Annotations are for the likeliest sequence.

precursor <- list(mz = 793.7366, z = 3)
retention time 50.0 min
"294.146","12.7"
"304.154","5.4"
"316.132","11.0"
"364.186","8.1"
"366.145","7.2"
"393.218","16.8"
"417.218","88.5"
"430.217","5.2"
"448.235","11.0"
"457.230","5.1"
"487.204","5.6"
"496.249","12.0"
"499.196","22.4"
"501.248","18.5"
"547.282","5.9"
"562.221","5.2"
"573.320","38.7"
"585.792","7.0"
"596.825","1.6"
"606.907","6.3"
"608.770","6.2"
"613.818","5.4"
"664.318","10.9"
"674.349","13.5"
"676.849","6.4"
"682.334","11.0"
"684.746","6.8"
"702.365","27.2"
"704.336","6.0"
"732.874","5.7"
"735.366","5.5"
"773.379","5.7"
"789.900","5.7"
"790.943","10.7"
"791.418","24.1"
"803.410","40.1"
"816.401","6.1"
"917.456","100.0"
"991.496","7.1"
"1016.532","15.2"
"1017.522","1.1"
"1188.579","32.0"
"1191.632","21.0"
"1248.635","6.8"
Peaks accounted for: 364.186 b3; 417.218 y4; 496.249 b8++; 501.248 b4; 573.320 y5; 585.792 y11-H2O++; 664.318 b5; 682.334 b12++; 702.365 y6; 803.410 y7; 917.456 y8; 991.496 b8; 1016.532 y9; 1188.579 y11; 1191.632 b10; 1248.635 b11
Ranked matches:
1. IYSHYKQATVGDVNTERPGML [0.99]
Modified residues: none
Molecular formula: C104H163N29O33S
Calculated mass: 2378.1689 Da
Error: +8.0 ppm
Explained intensity: 66%
Bond coverage: 12 of 20
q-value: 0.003
From protein: Acyl-CoA-binding protein (Cadr_000006694, A0A5N4E7I5)
Organism: Camelus dromedarius
Order not shown by the fragments: I1-S3, K6-A8, T9-V10, P18-L21

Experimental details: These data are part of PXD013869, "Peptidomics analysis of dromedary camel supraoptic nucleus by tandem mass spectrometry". The sample originates from Camelus dromedarius. Conditions of this sample: run type: fraction series; material: supraoptic nucleus; setting: winter; extract: aqueous 2,5-dihydroxybenzoic acid extract, C18 HPLC fraction. Enzyme field: none; sample not digested. The spectra were recorded on impact HD.